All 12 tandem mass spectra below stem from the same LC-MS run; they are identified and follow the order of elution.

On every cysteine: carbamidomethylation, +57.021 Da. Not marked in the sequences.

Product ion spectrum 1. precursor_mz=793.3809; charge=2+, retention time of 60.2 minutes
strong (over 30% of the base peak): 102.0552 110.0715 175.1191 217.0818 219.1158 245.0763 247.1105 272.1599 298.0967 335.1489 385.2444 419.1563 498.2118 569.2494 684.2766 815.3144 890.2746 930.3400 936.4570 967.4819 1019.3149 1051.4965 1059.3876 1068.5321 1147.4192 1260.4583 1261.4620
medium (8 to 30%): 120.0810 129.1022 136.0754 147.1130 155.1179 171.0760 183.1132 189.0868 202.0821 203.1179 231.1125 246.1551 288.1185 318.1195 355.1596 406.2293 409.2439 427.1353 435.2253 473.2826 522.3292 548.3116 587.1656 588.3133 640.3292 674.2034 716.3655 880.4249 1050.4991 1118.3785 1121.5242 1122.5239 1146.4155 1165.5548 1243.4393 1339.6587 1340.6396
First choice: M[Oxidation]VGDVTGAQAYASTAK 90%
Matched intensity: 20%
Observed mass: 1584.747 Da
Interpreted peaks: [(219.1158, "a2"), (1068.5321, "y11"), (247.1105, "b2"), (1051.4965, "y11-NH3"), (419.1563, "b4"), (967.4819, "y10"), (1339.6587, "y14"), (406.2293, "y4"), (129.1022, "y1-H2O"), (136.0754, "imm(Y)"), (147.1130, "y1"), (183.1132, "b2-CH4SO"), (640.3292, "y6"), (355.1596, "b4-CH4SO")]
Apparently also in the isolation window: HCECSTDEVNSEDMDAYCR, charge 3, m/z 793.29; its peaks: y1 175.1191, b2 298.0967, y2 335.1489, y3 498.2118, y4 569.2494, b4 587.1656, b5 674.2034, y5 684.2766, y6 815.3144, b7 890.2746, y7 930.3400, b8 1019.3149, y8 1059.3876, y9 1146.4155, y10 1260.4583

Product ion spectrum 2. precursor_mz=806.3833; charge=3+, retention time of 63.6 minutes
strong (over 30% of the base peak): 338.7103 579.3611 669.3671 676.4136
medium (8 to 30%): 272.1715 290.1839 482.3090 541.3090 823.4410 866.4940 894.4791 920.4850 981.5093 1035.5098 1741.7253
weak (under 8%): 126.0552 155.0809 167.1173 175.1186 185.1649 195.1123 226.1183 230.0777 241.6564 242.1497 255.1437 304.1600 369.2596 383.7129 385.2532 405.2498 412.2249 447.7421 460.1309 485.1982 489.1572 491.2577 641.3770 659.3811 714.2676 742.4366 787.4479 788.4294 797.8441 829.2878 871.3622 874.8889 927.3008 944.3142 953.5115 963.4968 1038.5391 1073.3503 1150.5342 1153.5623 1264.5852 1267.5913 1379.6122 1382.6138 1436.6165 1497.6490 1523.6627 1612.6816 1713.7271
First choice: IVRGDQPGASGDNDDDEPPPLPR 99%
Matched intensity: 93%
Observed mass: 2416.128 Da
Interpreted peaks: [(676.4136, "y6"), (338.7103, "y6^2+"), (669.3671, "b6"), (579.3611, "y5"), (482.3090, "y4"), (290.1839, "y5^2+"), (894.4791, "b9"), (541.3090, "b5"), (272.1715, "y2"), (981.5093, "b10"), (823.4410, "b8"), (920.4850, "y8"), (1035.5098, "y9"), (1741.7253, "b17"), (1150.5342, "y10"), (1153.5623, "b12"), (874.8889, "y17^2+"), (787.4479, "y7-H2O"), (412.2249, "b8^2+"), (175.1186, "y1"), (405.2498, "int(PPPL)"), (1612.6816, "b16"), (1523.6627, "y14"), (185.1649, "a2"), (1038.5391, "b11"), (369.2596, "b3"), (485.1982, "int(PGASGD)"), (1436.6165, "y13"), (1264.5852, "y11"), (953.5115, "a10"), (641.3770, "a6"), (1267.5913, "b13"), (230.0777, "int(DN)"), (195.1123, "int(PP)"), (1713.7271, "a17"), (226.1183, "int(QP)"), (385.2532, "y3"), (155.0809, "int(PG)"), (255.1437, "y2-NH3"), (871.3622, "b17^2+"), (1382.6138, "b14"), (241.6564, "y4^2+"), (447.7421, "b9^2+"), (788.4294, "y7-NH3"), (963.4968, "b10-H2O"), (659.3811, "y6-NH3"), (383.7129, "b7^2+"), (460.1309, "int(DNDD)"), (167.1173, "int(PP-CO)"), (1497.6490, "b15"), (491.2577, "b10^2+"), (797.8441, "y15^2+"), (1379.6122, "y12")]

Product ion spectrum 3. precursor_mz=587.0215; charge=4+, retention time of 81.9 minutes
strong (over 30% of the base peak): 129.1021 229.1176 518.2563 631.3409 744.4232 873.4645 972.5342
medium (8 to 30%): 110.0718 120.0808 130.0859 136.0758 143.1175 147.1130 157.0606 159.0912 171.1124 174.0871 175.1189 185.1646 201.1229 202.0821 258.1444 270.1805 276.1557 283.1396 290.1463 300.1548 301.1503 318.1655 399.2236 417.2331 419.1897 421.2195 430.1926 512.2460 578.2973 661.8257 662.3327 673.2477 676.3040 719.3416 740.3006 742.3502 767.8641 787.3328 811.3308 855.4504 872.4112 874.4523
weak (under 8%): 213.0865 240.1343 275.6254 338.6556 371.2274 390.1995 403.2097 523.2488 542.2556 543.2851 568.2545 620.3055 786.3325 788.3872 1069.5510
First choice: RYTM[Oxidation]GDAPDFDRSQWLNEK 99%
Matched intensity: 28%
Observed mass: 2344.057 Da
Interpreted peaks: [(129.1021, "y1-H2O"), (740.3006, "b6"), (767.8641, "y12^2+"), (719.3416, "y11^2+"), (147.1130, "y1"), (512.2460, "y12^3+"), (120.0808, "imm(F)"), (136.0758, "imm(Y)"), (258.1444, "y2-H2O"), (676.3040, "b6-CH4SO"), (130.0859, "y1-NH3"), (159.0912, "imm(W)"), (662.3327, "y10^2+ iso1"), (811.3308, "b7"), (661.8257, "y10^2+"), (276.1557, "y2"), (421.2195, "b3"), (390.1995, "y3"), (568.2545, "b4"), (275.6254, "b4-H2O^2+"), (403.2097, "b3-H2O")]
Apparently also in the isolation window: NSVELLVEDR, charge 2, m/z 587.31; its peaks: y1 175.1189, b2 202.0821, y2 290.1463, b3 301.1503, y3 419.1897, b4 430.1926, y4 518.2563, y5 631.3409, y6 744.4232, y7 873.4645, y8 972.5342

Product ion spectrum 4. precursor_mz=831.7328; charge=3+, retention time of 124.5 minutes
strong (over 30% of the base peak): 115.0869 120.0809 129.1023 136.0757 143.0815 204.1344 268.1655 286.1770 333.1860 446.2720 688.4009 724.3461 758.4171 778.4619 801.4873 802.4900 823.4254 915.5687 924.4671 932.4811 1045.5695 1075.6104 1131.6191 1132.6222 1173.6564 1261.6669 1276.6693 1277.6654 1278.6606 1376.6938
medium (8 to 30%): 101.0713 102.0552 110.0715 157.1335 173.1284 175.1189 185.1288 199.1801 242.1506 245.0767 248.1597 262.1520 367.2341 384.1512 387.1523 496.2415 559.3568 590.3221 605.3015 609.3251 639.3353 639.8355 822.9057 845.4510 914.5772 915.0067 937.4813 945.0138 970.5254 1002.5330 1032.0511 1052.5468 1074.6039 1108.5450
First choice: AAEDYGVIKTDMFQTVDLYEGK 90%
Matched intensity: 23%
Observed mass: 2492.177 Da
Interpreted peaks: [(129.1023, "y1-H2O"), (120.0809, "imm(F)"), (143.0815, "b2"), (823.4254, "y7"), (924.4671, "y8"), (115.0869, "a2"), (136.0757, "imm(Y)"), (724.3461, "y6"), (204.1344, "y2"), (609.3251, "y5"), (496.2415, "y4"), (102.0552, "imm(E)"), (387.1523, "b4"), (101.0713, "imm(Q)")]
Apparently also in the isolation window: GAGTDEGCLIEILASR, charge 2, m/z 831.41; its peaks: y1 175.1189, y2 262.1520, y3 333.1860, y4 446.2720, y5 559.3568, y6 688.4009, y7 801.4873, y9 1074.6039, y10 1131.6191

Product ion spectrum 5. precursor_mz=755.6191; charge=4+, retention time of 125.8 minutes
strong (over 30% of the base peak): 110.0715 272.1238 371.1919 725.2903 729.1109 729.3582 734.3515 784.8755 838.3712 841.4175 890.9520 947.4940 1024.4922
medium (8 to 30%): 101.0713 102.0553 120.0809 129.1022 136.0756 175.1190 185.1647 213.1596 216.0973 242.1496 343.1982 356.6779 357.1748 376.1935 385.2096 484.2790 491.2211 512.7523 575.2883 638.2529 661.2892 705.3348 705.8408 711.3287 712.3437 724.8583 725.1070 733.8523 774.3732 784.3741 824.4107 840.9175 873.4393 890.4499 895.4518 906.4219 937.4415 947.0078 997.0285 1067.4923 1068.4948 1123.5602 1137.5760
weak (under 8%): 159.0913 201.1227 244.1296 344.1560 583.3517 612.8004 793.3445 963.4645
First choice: TLHETELAELQSQISDTSVVLSM[Oxidation]DNSR 99%
Matched intensity: 28%
Observed mass: 3018.447 Da
Interpreted peaks: [(725.2903, "y6"), (1024.4922, "b9"), (838.3712, "y7"), (110.0715, "imm(H)"), (840.9175, "b15^2+"), (937.4415, "y8"), (661.2892, "y6-CH4SO"), (824.4107, "b7"), (895.4518, "b8"), (774.3732, "y7-CH4SO"), (175.1190, "y1"), (711.3287, "b6"), (638.2529, "y5"), (873.4393, "y8-CH4SO"), (491.2211, "y4"), (101.0713, "imm(Q)"), (1137.5760, "b10"), (512.7523, "b9^2+"), (102.0553, "imm(E)"), (376.1935, "y3"), (344.1560, "int(QSQ)"), (612.8004, "y11^2+")]
Apparently also in the isolation window: GDVVIVLTGWRPGSGFTNTMR, charge 3, m/z 755.06; its peaks: b3 272.1238, b4 371.1919, b5 484.2790, y10 1067.4923

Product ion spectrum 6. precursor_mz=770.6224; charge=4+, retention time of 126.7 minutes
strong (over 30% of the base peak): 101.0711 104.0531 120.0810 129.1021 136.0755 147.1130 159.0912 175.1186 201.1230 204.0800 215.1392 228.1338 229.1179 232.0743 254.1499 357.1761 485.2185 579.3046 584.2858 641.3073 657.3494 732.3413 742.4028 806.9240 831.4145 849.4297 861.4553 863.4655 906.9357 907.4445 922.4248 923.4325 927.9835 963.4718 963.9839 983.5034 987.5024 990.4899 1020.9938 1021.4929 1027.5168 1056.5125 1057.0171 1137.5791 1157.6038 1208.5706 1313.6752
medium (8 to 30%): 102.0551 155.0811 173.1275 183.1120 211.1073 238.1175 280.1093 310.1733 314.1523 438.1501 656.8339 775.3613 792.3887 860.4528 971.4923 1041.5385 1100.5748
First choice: CAPGVVGPTEADIDFDIIRNDNDTFTVK 90%
Matched intensity: 33%
Observed mass: 3078.460 Da
Interpreted peaks: [(120.0810, "imm(F)"), (1021.4929, "y17^2+ iso1"), (129.1021, "y1-H2O"), (1020.9938, "y17^2+"), (204.0800, "a2"), (907.4445, "y15^2+ iso1"), (922.4248, "y8-NH3"), (1057.0171, "y18^2+ iso1"), (485.2185, "b5"), (232.0743, "b2"), (584.2858, "b6"), (849.4297, "y14^2+"), (254.1499, "int(PGV)"), (147.1130, "y1"), (906.9357, "y15^2+"), (963.4718, "y16^2+"), (1056.5125, "y18^2+"), (641.3073, "b7"), (102.0551, "imm(E)")]

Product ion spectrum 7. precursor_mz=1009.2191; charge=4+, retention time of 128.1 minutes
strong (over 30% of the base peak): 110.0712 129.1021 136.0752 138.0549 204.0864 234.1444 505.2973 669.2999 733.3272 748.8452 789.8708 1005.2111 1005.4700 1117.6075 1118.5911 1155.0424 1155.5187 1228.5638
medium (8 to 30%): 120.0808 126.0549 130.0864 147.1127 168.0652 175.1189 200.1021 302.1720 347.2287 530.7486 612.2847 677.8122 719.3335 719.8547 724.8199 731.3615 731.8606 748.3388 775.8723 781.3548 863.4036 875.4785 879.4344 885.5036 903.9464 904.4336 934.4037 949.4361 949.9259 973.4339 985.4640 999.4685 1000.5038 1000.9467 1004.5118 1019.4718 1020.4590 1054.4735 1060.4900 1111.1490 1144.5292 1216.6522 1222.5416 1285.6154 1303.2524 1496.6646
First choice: KGLAYCETHYNQLFGDVCYNCSHVIEGDVVSALSK 90%
Matched intensity: 49%
Observed mass: 4032.847 Da
Interpreted peaks: [(733.3272, "b12^2+"), (129.1021, "y1-H2O"), (136.0752, "imm(Y)"), (789.8708, "b13^2+"), (1228.5638, "y22^2+"), (110.0712, "imm(H)"), (234.1444, "y2"), (1117.6075, "y11"), (669.2999, "b11^2+"), (1155.0424, "y21^2+"), (505.2973, "y5"), (530.7486, "b9^2+"), (875.4785, "y9"), (120.0808, "imm(F)"), (1060.4900, "b9"), (347.2287, "y3"), (1004.5118, "y10"), (147.1127, "y1"), (949.4361, "b16^2+"), (863.4036, "b14^2+"), (612.2847, "b10^2+"), (1111.1490, "b28^3+"), (781.3548, "b13-NH3^2+"), (724.8199, "b12-NH3^2+"), (1019.4718, "y18^2+"), (130.0864, "y1-NH3")]

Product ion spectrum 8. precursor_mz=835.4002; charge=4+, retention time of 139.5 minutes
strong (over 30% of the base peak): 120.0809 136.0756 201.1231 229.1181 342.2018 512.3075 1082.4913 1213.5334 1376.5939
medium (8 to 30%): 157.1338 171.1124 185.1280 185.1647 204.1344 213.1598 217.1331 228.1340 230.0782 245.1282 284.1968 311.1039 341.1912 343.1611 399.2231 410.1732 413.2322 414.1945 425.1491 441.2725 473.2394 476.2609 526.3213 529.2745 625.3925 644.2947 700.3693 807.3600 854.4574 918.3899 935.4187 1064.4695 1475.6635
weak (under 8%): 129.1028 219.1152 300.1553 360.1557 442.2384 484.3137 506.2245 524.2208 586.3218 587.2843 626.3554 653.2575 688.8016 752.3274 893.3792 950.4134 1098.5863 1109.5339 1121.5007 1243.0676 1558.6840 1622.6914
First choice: VEIVAINDPFIDLNYM[Oxidation]VYMFQYDSTHGK 99%
Matched intensity: 89%
Observed mass: 3337.572 Da
Interpreted peaks: [(229.1181, "b2"), (342.2018, "b3"), (201.1231, "a2"), (1376.5939, "y11"), (1082.4913, "y9"), (120.0809, "imm(F)"), (136.0756, "imm(Y)"), (1213.5334, "y10"), (512.3075, "b5"), (807.3600, "y7"), (473.2394, "int(DPFI)"), (935.4187, "y8"), (1475.6635, "y12"), (343.1611, "int(IND)"), (529.2745, "y5"), (644.2947, "y6"), (217.1331, "int(PF-CO)"), (854.4574, "b8"), (625.3925, "b6"), (245.1282, "int(PF)"), (284.1968, "int(IVA)"), (230.0782, "int(ND)"), (341.1912, "y3"), (918.3899, "y8-NH3"), (441.2725, "b4"), (185.1647, "int(IV-CO)"), (204.1344, "y2"), (1064.4695, "y17^2+"), (425.1491, "int(NYM[Oxidation])"), (157.1338, "int(AI-CO)"), (311.1039, "int(YM[Oxidation])"), (213.1598, "int(IV)"), (410.1732, "int(YM[Oxidation]V)"), (171.1124, "int(VA)"), (228.1340, "int(IN)"), (185.1280, "int(AI)"), (700.3693, "int(PFIDLN)"), (893.3792, "y14^2+"), (1243.0676, "y20^2+"), (1622.6914, "y13"), (484.3137, "a5"), (506.2245, "int(DLNY)"), (524.2208, "int(NYM[Oxidation]V)"), (1098.5863, "b10"), (360.1557, "int(DPF)"), (586.3218, "int(PFIDL)"), (129.1028, "y1-H2O"), (688.8016, "y11^2+"), (442.2384, "y4"), (950.4134, "y15^2+")]

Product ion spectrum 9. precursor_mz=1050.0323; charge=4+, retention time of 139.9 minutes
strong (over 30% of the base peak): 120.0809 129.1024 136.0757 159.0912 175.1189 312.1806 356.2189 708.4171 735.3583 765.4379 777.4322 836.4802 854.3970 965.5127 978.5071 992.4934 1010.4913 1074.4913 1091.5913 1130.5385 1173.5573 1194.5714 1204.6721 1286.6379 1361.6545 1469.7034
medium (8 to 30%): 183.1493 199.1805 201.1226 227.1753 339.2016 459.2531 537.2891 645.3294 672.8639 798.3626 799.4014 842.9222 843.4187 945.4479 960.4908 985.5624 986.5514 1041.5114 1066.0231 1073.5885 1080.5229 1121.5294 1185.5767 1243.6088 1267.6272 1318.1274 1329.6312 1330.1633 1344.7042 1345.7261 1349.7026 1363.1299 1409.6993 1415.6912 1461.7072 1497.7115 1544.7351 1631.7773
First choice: KYSVWIGGSILASLSTFQQM[Oxidation]WISKPEYDEAGPSIVHR 99%
Matched intensity: 60%
Observed mass: 4196.100 Da
Interpreted peaks: [(120.0809, "imm(F)"), (175.1189, "y1"), (1469.7034, "y13"), (765.4379, "y7"), (1091.5913, "b10"), (1361.6545, "y23^2+"), (159.0912, "imm(W)"), (978.5071, "b9"), (836.4802, "y8"), (708.4171, "y6"), (965.5127, "y9"), (777.4322, "b6"), (136.0757, "imm(Y)"), (312.1806, "y2"), (735.3583, "y13^2+"), (992.4934, "y17^2+"), (1204.6721, "b11"), (843.4187, "y15^2+ iso1"), (227.1753, "int(IL)"), (1318.1274, "y22^2+"), (199.1805, "int(IL-CO)"), (1267.6272, "y21^2+"), (799.4014, "y14^2+"), (1185.5767, "y20-NH3^2+"), (201.1226, "int(SI)"), (842.9222, "y15^2+"), (960.4908, "b9-H2O"), (1073.5885, "b10-H2O"), (1243.6088, "y11"), (1409.6993, "y24-NH3^2+"), (1345.7261, "b13-NH3"), (1066.0231, "y18^2+"), (1121.5294, "y19-NH3^2+"), (1461.7072, "y25^2+"), (672.8639, "b13-H2O^2+"), (537.2891, "b10-H2O^2+")]

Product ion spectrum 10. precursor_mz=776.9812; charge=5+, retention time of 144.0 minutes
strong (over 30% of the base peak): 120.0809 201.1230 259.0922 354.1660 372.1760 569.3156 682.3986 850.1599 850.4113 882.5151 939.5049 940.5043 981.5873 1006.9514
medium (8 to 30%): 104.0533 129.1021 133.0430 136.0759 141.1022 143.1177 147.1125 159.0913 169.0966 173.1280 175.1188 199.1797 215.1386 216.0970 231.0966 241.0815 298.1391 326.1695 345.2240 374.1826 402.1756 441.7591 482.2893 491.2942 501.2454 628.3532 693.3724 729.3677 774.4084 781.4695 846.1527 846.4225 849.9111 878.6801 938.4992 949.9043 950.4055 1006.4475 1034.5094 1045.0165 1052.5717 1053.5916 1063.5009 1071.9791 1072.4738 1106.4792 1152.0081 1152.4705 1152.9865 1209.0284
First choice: EELLPAEETEQDKEHTCETLLMCIVTVLSHGLR 90%
Matched intensity: 34%
Observed mass: 3879.870 Da
Interpreted peaks: [(882.5151, "y8"), (354.1660, "b3-H2O"), (682.3986, "y6"), (259.0922, "b2"), (981.5873, "y9"), (569.3156, "y5"), (372.1760, "b3"), (781.4695, "y7"), (133.0430, "imm(C(cam))"), (231.0966, "a2"), (104.0533, "imm(M)"), (175.1188, "y1"), (241.0815, "b2-H2O"), (441.7591, "y8^2+"), (491.2942, "y9^2+"), (298.1391, "int(PAE)"), (693.3724, "y12^2+"), (345.2240, "y3")]

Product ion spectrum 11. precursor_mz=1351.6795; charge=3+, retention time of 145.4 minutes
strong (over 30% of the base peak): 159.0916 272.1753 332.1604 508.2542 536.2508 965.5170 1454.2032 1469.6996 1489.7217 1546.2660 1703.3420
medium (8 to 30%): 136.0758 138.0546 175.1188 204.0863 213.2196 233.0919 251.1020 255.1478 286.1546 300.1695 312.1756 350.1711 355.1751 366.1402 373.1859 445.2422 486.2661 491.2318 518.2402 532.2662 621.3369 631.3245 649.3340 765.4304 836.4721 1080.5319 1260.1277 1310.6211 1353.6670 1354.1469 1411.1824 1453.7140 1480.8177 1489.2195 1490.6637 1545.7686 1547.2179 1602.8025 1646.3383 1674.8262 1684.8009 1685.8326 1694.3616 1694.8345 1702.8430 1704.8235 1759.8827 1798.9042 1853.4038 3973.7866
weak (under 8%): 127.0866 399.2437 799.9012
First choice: YSVWIGGSILASLSTFQQMWISKPEYDEAGPSIVHR 90%
Matched intensity: 61%
Observed mass: 4052.017 Da
Interpreted peaks: [(332.1604, "b3-H2O"), (1469.6996, "y13"), (159.0916, "imm(W)"), (536.2508, "b4"), (1489.7217, "y26^2+ iso1"), (1454.2032, "y25^2+ iso1"), (965.5170, "y9"), (272.1753, "int(WI-CO)"), (508.2542, "a4"), (175.1188, "y1"), (350.1711, "b3"), (373.1859, "int(SVW)"), (1702.8430, "y31^2+"), (649.3340, "b5"), (1684.8009, "y15"), (286.1546, "int(VW)"), (233.0919, "b2-H2O"), (1489.2195, "y26^2+"), (1453.7140, "y25^2+"), (1353.6670, "y23^2+"), (1545.7686, "y27^2+"), (136.0758, "imm(Y)"), (836.4721, "y8"), (765.4304, "y7"), (251.1020, "b2"), (300.1695, "int(WI)"), (631.3245, "b5-H2O"), (621.3369, "a5"), (355.1751, "int(SVW-H2O)"), (1694.3616, "y31-NH3^2+"), (312.1756, "y2"), (532.2662, "y10-NH3^2+"), (1080.5319, "y10"), (518.2402, "b4-H2O")]

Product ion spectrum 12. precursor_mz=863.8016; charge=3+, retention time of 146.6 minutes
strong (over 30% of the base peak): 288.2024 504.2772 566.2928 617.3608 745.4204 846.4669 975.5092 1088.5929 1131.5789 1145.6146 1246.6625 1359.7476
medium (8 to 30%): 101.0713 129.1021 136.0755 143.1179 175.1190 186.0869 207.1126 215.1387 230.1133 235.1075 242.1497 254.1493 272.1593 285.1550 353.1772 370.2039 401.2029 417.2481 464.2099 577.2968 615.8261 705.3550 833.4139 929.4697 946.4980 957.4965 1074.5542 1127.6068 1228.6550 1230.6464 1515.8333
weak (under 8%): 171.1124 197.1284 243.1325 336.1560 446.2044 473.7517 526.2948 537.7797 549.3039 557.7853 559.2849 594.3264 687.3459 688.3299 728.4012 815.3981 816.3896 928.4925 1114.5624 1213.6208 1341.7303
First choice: YATQLQQIQGVITGLETQLSELR 99%
Matched intensity: 89%
Observed mass: 2588.383 Da
Interpreted peaks: [(1246.6625, "y11"), (1145.6146, "y10"), (846.4669, "y7"), (975.5092, "y8"), (504.2772, "y4"), (617.3608, "y5"), (1359.7476, "y12"), (288.2024, "y2"), (1131.5789, "b10"), (1088.5929, "y9"), (745.4204, "y6"), (175.1190, "y1"), (833.4139, "b7"), (946.4980, "b8"), (577.2968, "b5"), (1230.6464, "b11"), (417.2481, "y3"), (705.3550, "b6"), (230.1133, "int(TQ)"), (235.1075, "b2"), (136.0755, "imm(Y)"), (242.1497, "int(QL)"), (1074.5542, "b9"), (215.1387, "int(IT)"), (1515.8333, "y14"), (101.0713, "imm(Q)"), (957.4965, "y8-H2O"), (207.1126, "a2"), (285.1550, "int(QGV)"), (401.2029, "int(TGLE)"), (1228.6550, "y11-H2O"), (272.1593, "int(ITG)"), (254.1493, "int(ITG-H2O)"), (186.0869, "int(QG)"), (464.2099, "b4"), (929.4697, "b8-NH3"), (143.1179, "int(GL-CO)"), (928.4925, "b8-H2O"), (1213.6208, "b11-NH3"), (816.3896, "b7-NH3"), (559.2849, "b5-H2O"), (171.1124, "int(GL)"), (815.3981, "b7-H2O"), (688.3299, "b6-NH3"), (446.2044, "b4-H2O"), (197.1284, "int(IT-H2O)"), (1341.7303, "y12-H2O"), (243.1325, "int(LE)"), (549.3039, "a5"), (336.1560, "b3"), (687.3459, "b6-H2O")]

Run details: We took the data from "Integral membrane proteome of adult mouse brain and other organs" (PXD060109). Taxon: Mus musculus. The sample: genotype: wild type; material: bladder; extract: integral membrane fraction (carbonate-extracted); time: adult. Proteolysis: trypsin.